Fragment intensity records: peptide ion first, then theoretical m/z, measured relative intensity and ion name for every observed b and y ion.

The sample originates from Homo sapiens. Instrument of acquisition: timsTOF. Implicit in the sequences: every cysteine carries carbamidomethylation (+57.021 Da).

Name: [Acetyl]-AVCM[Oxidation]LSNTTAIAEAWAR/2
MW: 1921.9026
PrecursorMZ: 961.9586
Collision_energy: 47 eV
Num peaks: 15
432.235 100 y_3
503.272 65 y_4
520.189 94 b_4
632.315 47 y_5
703.352 75 y_6
816.436 68 y_7
887.473 24 y_8
935.396 65 b_8
988.521 50 y_9
1089.569 32 y_10
1107.481 18 b_10
1203.612 8 y_11
1290.644 40 y_12
1291.602 21 b_12
1403.728 31 y_13

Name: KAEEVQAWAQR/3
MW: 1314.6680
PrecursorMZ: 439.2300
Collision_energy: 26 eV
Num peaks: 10
303.178 28 y_2
329.182 33 b_3
374.215 100 y_3
458.225 70 b_4
557.293 29 b_5
560.294 32 y_4
631.331 61 y_5
685.352 16 b_6
756.389 20 b_7
759.390 24 y_6

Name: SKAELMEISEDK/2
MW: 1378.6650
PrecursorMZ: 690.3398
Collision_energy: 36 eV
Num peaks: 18
216.134 30 b_2
262.140 36 y_2
287.171 29 b_3
391.182 50 y_3
416.214 45 b_4
478.214 100 y_4
529.298 64 b_5
591.298 30 y_5
660.339 33 b_6
720.341 65 y_6
789.381 36 b_7
851.382 97 y_7
902.465 6 b_8
964.466 48 y_8
989.497 28 b_9
1093.508 83 y_9
1118.540 11 b_10
1164.545 25 y_10

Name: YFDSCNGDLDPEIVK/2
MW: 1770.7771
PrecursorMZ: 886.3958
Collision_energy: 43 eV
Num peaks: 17
359.265 57 y_3
426.166 47 b_3
488.308 26 y_4
513.198 29 b_4
585.361 100 y_5
673.229 33 b_5
700.388 36 y_6
787.272 15 b_6
813.472 24 y_7
844.293 16 b_7
928.499 44 y_8
959.320 14 b_8
985.520 28 y_9
1099.563 71 y_10
1187.431 58 b_10
1346.626 23 y_12
1461.653 25 y_13

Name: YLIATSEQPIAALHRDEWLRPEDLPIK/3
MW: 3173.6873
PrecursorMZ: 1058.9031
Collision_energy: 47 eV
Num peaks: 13
390.239 16 b_3
461.276 51 b_4
470.334 40 y_4
585.361 67 y_5
698.385 94 y_11++
778.398 43 b_7
902.479 52 y_14++
906.457 40 b_8
1135.126 53 y_19++
1307.193 45 y_22++
1353.188 100 b_23++
1393.235 21 y_24++
1514.798 48 b_26++